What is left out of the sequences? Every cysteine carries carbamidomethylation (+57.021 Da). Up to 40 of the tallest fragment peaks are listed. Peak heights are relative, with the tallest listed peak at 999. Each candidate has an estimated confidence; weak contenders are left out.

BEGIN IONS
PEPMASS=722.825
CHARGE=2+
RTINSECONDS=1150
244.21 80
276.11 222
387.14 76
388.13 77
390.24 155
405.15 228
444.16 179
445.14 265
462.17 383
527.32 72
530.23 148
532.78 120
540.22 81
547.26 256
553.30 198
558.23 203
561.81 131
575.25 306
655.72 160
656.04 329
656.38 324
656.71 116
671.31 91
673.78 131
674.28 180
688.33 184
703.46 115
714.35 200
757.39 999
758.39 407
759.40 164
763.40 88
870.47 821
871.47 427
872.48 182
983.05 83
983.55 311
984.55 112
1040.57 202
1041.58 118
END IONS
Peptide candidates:
- CN[Deamidated]EGILGFYQDK, almost certain
Formula: C63H93N15O22S
Intensity explained: 71%
Bonds covered: 7 of 11
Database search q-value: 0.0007
Organism: Saccharomyces cerevisiae
Neutral mass: 1443.635 Da
Residues whose order the peaks leave open: C1-N2, G7-F8, Q10-K12
Fragment annotation: {"390.24": "y(3)", "553.30": "y(4)", "757.39": "y(6)", "870.47": "y(7)", "983.55": "y(8)", "1040.57": "y(9)", "276.11": "b(2)", "405.15": "b(3)", "462.17": "b(4)", "575.25": "b(5)", "688.33": "b(6)", "244.21": "y(2)-H2O", "387.14": "b(3)-H2O", "388.13": "b(3)-NH3", "444.16": "b(4)-H2O", "445.14": "b(4)-NH3", "558.23": "b(5)-NH3", "671.31": "b(6)-NH3", "547.26": "a(5)", "758.39": "y(6) iso1", "871.47": "y(7) iso1", "984.55": "y(8) iso1", "1041.58": "y(9) iso1"}

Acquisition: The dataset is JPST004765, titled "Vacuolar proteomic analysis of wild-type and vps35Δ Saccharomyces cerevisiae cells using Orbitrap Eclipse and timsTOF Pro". The sample under study is from Saccharomyces cerevisiae. The protease used was trypsin. The fragment scans are low resolution (about ±0.5 m/z).